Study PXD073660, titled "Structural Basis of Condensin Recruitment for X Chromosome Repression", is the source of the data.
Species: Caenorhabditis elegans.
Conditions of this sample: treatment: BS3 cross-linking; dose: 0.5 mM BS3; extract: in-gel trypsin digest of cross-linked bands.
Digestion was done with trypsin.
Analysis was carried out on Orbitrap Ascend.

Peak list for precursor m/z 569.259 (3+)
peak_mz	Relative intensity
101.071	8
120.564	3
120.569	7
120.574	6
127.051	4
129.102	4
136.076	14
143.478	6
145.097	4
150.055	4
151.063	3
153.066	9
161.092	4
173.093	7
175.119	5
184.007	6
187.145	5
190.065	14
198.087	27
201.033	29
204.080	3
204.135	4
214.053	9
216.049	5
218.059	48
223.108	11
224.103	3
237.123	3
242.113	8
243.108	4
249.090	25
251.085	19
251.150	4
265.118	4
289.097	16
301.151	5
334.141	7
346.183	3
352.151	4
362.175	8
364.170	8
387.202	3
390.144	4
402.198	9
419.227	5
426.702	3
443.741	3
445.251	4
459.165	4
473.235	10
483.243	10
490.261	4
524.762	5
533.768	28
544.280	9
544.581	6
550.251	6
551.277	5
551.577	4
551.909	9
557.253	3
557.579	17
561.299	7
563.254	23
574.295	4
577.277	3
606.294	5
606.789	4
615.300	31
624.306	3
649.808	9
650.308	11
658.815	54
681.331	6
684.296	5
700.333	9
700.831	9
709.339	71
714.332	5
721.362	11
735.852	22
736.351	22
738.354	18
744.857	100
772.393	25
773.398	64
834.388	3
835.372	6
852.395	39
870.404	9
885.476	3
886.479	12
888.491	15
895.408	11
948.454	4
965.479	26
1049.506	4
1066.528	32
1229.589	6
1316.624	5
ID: unidentified